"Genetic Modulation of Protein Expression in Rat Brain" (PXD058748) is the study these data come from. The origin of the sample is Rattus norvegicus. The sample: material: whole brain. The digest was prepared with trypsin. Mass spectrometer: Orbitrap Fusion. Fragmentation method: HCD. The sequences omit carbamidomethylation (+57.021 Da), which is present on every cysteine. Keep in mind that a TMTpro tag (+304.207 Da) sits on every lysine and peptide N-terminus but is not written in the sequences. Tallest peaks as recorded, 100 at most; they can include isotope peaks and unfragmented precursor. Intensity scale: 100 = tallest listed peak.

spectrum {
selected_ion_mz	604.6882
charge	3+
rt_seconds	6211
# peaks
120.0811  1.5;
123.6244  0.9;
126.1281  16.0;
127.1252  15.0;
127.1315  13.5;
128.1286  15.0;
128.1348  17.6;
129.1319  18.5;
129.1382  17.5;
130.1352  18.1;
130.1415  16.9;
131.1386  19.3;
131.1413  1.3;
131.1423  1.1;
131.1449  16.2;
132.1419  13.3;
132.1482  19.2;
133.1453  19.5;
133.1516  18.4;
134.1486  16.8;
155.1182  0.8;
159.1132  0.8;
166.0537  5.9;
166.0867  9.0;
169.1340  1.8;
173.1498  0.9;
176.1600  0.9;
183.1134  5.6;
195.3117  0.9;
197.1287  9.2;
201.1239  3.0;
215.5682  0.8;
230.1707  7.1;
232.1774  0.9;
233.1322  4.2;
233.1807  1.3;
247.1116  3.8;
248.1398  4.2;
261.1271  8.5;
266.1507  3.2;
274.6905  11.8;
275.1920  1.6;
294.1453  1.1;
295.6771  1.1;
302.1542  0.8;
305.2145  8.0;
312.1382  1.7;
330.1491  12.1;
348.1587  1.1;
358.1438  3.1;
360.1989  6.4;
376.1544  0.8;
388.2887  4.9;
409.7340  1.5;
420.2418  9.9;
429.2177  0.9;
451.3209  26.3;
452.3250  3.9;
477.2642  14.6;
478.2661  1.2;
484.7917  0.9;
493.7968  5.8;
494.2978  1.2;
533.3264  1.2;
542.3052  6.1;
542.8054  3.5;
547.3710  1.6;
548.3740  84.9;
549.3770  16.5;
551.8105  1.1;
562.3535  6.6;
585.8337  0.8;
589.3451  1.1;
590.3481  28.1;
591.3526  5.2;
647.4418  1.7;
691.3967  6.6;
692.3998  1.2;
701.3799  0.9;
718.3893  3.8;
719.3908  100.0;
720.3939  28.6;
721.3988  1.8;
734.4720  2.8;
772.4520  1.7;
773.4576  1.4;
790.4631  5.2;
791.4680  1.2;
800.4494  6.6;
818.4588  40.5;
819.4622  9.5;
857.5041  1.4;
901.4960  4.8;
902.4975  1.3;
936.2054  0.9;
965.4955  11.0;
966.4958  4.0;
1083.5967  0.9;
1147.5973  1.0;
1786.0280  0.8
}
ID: DGLEVM(+15.99)LSVPK
Estimated probability: 99%
Elemental formula: C68[13C]14H140N14[15N]4O24S
Precursor error: +3.8 ppm
Explained intensity: 90%
Backbone bonds with an ion: 10 of 10
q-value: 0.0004
Measured neutral mass: 1811.043 Da
Residues whose order the peaks leave open: none
Peak identities: 126.1281 reporter, 127.1252 reporter, 127.1315 reporter, 128.1286 reporter, 128.1348 reporter, 129.1319 reporter, 129.1382 reporter, 130.1352 reporter, 130.1415 reporter, 131.1386 reporter, 131.1413 reporter, 131.1423 reporter, 131.1449 reporter, 132.1419 reporter, 132.1482 reporter, 133.1453 reporter, 133.1516 reporter, 134.1486 reporter, 169.1340 int VP-CO, 183.1134 int LS-H2O, 197.1287 int VP, 201.1239 int LS, 233.1322 int M(+15.99)L-CO, 247.1116 int VM(+15.99), 261.1271 int M(+15.99)L, 274.6905 y2++, 275.1920 y2++ 13C, 305.2145 tag ion, 330.1491 int M(+15.99)LS-H2O, 348.1587 int M(+15.99)LS, 358.1438 int EVM(+15.99)-H2O, 360.1989 int VM(+15.99)L, 376.1544 int EVM(+15.99), 420.2418 b1, 451.3209 y1, 452.3250 y1 13C, 477.2642 b2, 478.2661 b2 13C, 548.3740 y2, 549.3770 y2 13C, 562.3535 a3, 590.3481 b3, 591.3526 b3 13C, 647.4418 y3, 691.3967 a4, 692.3998 a4 13C, 701.3799 b4-H2O, 719.3908 b4, 720.3939 b4 13C, 721.3988 b4 13C2, 734.4720 y4, 790.4631 a5, 791.4680 a5 13C, 800.4494 b5-H2O, 818.4588 b5, 819.4622 b5 13C, 901.4960 b6-CH4SO, 902.4975 b6-CH4SO 13C, 965.4955 b6, 966.4958 b6 13C, 1147.5973 b8-H2O